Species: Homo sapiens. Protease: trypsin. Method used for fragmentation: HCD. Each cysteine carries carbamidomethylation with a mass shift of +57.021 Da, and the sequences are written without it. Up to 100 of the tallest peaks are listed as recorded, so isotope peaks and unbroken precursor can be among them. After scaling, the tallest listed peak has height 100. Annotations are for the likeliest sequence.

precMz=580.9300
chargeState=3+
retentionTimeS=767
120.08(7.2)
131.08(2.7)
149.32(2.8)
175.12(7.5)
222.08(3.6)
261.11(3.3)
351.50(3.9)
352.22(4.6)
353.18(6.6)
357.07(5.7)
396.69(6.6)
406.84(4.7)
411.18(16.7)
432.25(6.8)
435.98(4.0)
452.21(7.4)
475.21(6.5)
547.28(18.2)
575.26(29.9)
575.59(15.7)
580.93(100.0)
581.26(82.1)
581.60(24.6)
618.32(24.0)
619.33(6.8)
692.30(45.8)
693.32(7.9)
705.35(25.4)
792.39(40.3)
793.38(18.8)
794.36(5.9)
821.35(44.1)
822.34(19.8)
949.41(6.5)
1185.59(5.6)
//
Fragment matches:
imm(F)	120.08
y1+	175.12
y6++	353.18
y7++	396.69
b7++	411.18
y3+	432.25
y8-NH3++	452.21
b8++	475.21
y4+	547.28
p-NH3+++	575.26
p+++	580.93
p+++ iso1	581.26
p+++ iso2	581.60
y5+	618.32
y5+ iso1	619.33
b6+	692.30
y6+	705.35
y7+	792.39
b7+	821.35
b8+	949.41
Sequences that fit:
1) FARSDDEQSSADKER, probability 99%
Formula: C69H109N23O30
Calculated mass: 1739.7711 Da
Bond coverage: 8 of 14
From protein: Aryl hydrocarbon receptor nuclear translocator (ARNT, P27540)
Position in protein: 74-88
Taxon: Homo sapiens
Neutral mass: 1739.768 Da
Order not shown by the fragments: F1-D6, K13-E14